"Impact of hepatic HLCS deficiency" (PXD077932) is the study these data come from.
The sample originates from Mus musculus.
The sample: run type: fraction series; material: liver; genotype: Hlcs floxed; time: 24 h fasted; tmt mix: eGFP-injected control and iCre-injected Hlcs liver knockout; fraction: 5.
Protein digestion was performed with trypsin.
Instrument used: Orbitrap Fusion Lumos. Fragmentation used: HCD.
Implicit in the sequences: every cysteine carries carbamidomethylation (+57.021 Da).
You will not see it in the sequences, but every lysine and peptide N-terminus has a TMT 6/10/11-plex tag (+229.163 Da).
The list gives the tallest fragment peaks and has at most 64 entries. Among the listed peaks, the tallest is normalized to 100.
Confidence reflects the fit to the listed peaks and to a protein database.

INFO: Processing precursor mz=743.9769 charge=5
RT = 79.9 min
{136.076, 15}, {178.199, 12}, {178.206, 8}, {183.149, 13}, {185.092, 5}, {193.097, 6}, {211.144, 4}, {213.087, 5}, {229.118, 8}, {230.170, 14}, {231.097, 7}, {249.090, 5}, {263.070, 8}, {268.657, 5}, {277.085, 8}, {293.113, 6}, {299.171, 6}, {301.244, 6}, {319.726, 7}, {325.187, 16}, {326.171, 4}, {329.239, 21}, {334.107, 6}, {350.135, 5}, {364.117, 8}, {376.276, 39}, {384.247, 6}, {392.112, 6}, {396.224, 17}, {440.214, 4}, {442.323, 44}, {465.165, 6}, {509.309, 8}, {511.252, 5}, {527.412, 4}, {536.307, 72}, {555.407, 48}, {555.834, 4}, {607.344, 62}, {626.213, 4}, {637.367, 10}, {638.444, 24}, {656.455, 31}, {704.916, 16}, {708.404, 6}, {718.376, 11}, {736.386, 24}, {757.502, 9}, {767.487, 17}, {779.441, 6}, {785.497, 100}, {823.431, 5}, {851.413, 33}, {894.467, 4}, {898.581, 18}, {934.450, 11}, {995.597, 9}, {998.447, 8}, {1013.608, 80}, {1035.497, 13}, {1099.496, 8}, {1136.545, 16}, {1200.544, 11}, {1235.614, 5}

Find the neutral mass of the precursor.
It comes to 3714.848 Da, via (m/z − 1.00728) × 5.

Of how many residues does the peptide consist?
The peptide has 29 residues.

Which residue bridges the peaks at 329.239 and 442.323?
The gap comes to 113.084. The residue that fits is leucine or isoleucine (L/I), residue mass 113.084.

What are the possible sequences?
VIITEIDPINALQAAM(ox)EGYEVTTM(ox)DEACK (99%)

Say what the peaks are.
136.076 = imm. Y; 183.149 = int(PI-CO); 185.092 = int(DP-CO); 211.144 = int(PI); 213.087 = int(DP); 229.118 = int(ID); 230.170 = intact tag; 231.097 = int(TE); 249.090 = int(TM(ox)); 263.070 = int(M(ox)D); 268.657 = y_2^2; 277.085 = int(M(ox)E); 293.113 = int(YE); 299.171 = int(INA); 301.244 = a_1; 325.187 = int(PIN); 326.171 = int(IDP); 329.239 = b_1; 334.107 = int(M(ox)EG); 350.135 = int(EGY); 364.117 = int(TM(ox)D); 376.276 = y_1; 392.112 = int(M(ox)DE); 396.224 = int(PINA); 440.214 = int(DPIN); 442.323 = b_2; 465.165 = int(TTM(ox)D); 509.309 = int(PINAL); 527.412 = a_3; 536.307 = y_2; 555.407 = b_3; 607.344 = y_3; 637.367 = int(PINALQ); 638.444 = b_4-H2O; 656.455 = b_4; 718.376 = y_4-H2O; 736.386 = y_4; 757.502 = a_5; 767.487 = b_5-H2O; 785.497 = b_5; 851.413 = y_5; 898.581 = b_6; 934.450 = y_6-CH4SO; 995.597 = b_7-H2O; 998.447 = y_6; 1013.608 = b_7; 1035.497 = y_7-CH4SO; 1099.496 = y_7; 1136.545 = y_8-CH4SO; 1200.544 = y_8; 1235.614 = y_9-CH4SO